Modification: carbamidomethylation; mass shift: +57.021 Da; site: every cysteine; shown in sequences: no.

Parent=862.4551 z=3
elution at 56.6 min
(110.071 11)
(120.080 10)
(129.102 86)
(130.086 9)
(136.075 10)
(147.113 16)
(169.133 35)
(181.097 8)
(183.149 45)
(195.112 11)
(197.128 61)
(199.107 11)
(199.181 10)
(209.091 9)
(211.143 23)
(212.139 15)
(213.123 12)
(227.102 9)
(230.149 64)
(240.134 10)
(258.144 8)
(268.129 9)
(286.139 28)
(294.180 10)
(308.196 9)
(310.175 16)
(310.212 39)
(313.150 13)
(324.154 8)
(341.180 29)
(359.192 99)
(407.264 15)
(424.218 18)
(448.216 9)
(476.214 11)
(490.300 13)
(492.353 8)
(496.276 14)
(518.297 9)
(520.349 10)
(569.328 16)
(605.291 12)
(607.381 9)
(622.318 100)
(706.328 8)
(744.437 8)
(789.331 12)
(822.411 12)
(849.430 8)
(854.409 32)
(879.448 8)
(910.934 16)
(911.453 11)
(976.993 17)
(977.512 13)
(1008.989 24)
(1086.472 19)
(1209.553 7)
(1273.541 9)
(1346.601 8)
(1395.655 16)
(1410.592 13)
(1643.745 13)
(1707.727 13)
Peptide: TKEPIPVLPTVHYNM(+15.99)GGIPTNYK (confidence 0.90)
Modifications: oxidation on M15 | Elemental formula: C118H185N29O34S | Precursor error: +2.9 ppm | Protein match: Succinate dehydrogenase [ubiquinone] flavoprotein subunit, mitochondrial (SDHA, P31040) | Position in protein: 396-418
Peak labels: imm H 110.071 | y1-18 129.102 | y1-17 130.086 | imm Y 136.075 | y1 147.113 | b2-18 212.139 | b2-17 213.123 | b2 230.149 | internal PIP 308.196 | y2 310.175 | internal IPV 310.212 | internal PTN 313.150 | b3-18 341.180 | b3 359.192 | internal PIPV 407.264 | y3 424.218 | internal PTNY 476.214 | internal PIPVL 520.349 | b5 569.328 | y5-17 605.291 | internal PVLPTV 607.381 | y5 622.318 | y15-64^2 822.411 | y15^2 854.409

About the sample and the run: This sample is of Homo sapiens origin. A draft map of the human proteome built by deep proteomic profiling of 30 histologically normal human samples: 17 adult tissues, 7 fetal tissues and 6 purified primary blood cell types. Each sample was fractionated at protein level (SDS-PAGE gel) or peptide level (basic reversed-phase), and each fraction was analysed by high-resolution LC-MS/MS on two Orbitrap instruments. Spectra were acquired by HCD fragmentation.